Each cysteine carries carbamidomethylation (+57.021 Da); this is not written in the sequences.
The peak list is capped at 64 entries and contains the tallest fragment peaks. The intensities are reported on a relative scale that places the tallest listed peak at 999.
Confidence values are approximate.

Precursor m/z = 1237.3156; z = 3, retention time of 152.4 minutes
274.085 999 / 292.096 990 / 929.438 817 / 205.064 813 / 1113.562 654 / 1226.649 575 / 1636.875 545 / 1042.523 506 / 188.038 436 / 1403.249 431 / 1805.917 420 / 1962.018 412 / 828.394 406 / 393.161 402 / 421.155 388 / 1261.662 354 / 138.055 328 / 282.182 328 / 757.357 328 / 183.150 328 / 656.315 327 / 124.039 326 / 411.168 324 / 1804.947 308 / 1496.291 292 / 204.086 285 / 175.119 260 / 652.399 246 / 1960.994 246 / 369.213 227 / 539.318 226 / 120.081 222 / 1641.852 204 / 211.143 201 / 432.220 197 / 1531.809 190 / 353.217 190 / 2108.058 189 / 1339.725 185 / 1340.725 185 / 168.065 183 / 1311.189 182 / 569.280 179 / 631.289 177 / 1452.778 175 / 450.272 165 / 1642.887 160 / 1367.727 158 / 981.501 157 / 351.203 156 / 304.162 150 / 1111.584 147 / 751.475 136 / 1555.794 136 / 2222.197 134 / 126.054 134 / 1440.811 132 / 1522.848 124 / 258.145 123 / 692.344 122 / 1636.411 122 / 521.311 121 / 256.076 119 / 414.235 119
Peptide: GM[Oxidation]SFPIASVALVNSVLFGVYSNTLLALTATSHQER
Posterior probability: 99%
Close rivals: none in contention
Modified residues: oxidation on M2
Elemental formula: C166H265N43O51S
Share of listed intensity explained: 58%
From protein: Solute carrier family 25 member 45 (Slc25a45, Q8CFJ7)
Position in protein: 58-92
Observed mass: 3708.925 Da
What each peak is: b3-18 at 274.085 | b3 at 292.096 | y8 at 929.438 | b2 at 205.064 | y10 at 1113.562 | y11 at 1226.649 | y9 at 1042.523 | y7 at 828.394 | b4-18 at 421.155 | internal PIA at 282.182 | y6 at 757.357 | internal PI-28 at 183.150 | y5 at 656.315 | y16 at 1804.947 | y1 at 175.119 | y18 at 1960.994 | internal PIAS at 369.213 | internal PIASVA at 539.318 | Imm-F at 120.081 | y15 at 1641.852 | internal PI at 211.143 | y3 at 432.220 | y19 at 2108.058 | y12 at 1339.725 | y12 isotope at 1340.725 | y4 at 569.280 | b6-18 at 631.289 | y2 at 304.162 | internal ASV at 258.145 | y31^2+ at 1636.411 | internal LVNS at 414.235

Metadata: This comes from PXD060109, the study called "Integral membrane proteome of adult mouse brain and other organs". Organism: Mus musculus. The sample: genotype: wild type; material: kidney; extract: integral membrane fraction (carbonate-extracted); time: adult. Protease for the digest: trypsin.